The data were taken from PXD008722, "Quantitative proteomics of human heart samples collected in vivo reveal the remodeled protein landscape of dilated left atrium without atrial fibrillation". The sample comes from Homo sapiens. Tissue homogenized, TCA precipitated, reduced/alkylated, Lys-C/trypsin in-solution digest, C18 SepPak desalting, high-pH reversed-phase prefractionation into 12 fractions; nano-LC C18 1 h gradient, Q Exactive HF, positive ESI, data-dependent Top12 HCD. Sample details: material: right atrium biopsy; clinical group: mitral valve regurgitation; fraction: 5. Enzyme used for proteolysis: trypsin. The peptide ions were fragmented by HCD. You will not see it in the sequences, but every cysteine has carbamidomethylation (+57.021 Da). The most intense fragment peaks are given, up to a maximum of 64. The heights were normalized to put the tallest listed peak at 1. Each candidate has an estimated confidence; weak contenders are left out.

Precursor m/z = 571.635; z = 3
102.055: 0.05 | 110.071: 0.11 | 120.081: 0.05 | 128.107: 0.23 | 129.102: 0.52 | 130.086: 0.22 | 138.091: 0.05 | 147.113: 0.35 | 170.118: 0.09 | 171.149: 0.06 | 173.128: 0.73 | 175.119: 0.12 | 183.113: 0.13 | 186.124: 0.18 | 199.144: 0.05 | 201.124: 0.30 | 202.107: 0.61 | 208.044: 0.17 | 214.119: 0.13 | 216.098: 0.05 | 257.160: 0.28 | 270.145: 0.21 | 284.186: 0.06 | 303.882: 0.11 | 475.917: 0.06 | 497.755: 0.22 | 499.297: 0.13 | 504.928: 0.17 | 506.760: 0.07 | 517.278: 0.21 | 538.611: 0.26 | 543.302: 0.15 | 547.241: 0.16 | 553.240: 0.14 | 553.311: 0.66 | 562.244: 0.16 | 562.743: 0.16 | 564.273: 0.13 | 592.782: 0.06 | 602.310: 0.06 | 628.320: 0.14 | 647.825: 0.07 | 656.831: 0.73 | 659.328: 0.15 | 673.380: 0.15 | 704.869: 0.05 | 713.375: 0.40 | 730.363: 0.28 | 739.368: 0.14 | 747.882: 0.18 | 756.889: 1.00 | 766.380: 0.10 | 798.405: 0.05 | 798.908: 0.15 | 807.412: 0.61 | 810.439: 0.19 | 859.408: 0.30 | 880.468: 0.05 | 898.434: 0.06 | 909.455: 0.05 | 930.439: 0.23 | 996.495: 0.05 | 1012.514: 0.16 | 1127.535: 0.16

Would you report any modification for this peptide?
Yes, oxidation on W8.

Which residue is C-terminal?
K = lysine.

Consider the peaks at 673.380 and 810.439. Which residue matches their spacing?
They sit 137.059 apart, and that matches histidine (H) (residue mass 137.059).

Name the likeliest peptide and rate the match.
VTSLGKDW(+15.99)HRPCLK
How sure: highly likely

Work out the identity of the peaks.
y12 2+ (756.89), a2 (173.13), y10 2+ (656.83), y13 2+ (807.41), y1-H2O (129.10), y11 2+ (713.38), y1 (147.11), b2 (201.12), y13 3+ (538.61), y1-NH3 (130.09), y4 (517.28), b3-H2O (270.15), y6 (810.44), y12-H2O 2+ (747.88), internal-GK (186.12), y12 3+ (504.93), y8 (1127.54), y7 (1012.51), y5 (673.38), y9 2+ (628.32), b2-H2O (183.11), y8 2+ (564.27), Imm-H (110.07), y7 2+ (506.76), y10-H2O 2+ (647.83), y11 3+ (475.92), y13-H2O 2+ (798.41)